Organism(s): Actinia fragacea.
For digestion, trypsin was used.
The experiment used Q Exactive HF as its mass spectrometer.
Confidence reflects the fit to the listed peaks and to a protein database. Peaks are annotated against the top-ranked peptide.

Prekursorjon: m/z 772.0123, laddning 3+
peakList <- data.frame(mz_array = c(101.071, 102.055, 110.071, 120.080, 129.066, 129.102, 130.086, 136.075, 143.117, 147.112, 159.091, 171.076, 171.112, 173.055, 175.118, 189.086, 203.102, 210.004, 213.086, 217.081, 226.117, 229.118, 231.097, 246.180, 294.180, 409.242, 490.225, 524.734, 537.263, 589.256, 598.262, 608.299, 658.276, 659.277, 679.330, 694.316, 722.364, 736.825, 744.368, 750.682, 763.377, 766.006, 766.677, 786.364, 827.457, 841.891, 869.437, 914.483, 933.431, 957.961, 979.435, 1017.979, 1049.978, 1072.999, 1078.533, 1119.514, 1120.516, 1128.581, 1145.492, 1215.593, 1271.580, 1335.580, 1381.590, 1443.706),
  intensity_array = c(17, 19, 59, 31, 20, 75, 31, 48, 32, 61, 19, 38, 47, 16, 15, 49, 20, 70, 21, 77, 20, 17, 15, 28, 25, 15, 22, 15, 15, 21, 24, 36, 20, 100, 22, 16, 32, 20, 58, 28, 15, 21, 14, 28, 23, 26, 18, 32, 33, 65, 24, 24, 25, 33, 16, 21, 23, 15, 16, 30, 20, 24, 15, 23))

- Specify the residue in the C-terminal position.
  K, lysine.

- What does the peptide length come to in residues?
  Residue count: 19.

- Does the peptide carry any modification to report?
  Yes - oxidation on M15.

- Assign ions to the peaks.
  y_1 at 147.112 | y_2 at 246.180 | y_3 at 409.242 | y_6 at 786.364 | y_7 at 933.431 | y_8 at 1119.514 | y_10 at 1335.580 | y_11^2 at 736.825 | y_13^2 at 841.891 | b_2 at 217.081 | b_9 at 979.435 | b_9^2 at 490.225 | b_11^2 at 598.262 | b_12 at 1381.590 | y_1-H2O at 129.102 | y_1-NH3 at 130.086 | y_6-CH4SO at 722.364 | y_7-CH4SO at 869.437 | y_10-CH4SO at 1271.580 | b_10-H2O^2 at 524.734 | b_11-H2O^2 at 589.256 | a_2 at 189.086 | prec-CH4SO^3 at 750.682 | prec-H2O^3 at 766.006 | immonium E at 102.055 | immonium H at 110.071 | immonium F at 120.080 | immonium Y at 136.075 | immonium W at 159.091 | y_8 M+1 at 1120.516

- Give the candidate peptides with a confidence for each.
  TDGDDKPIHSEWFTM(+15.99)EYVK
Chance of being right: 90%

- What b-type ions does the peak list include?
  b2, b9, b11 and b12.

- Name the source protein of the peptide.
  Uncharacterized protein LOC116290938 (LOC116290938, A0A6P8HMQ5, Actinia tenebrosa), residues 333 to 351; the same sequence is also encoded elsewhere (other genes: 1).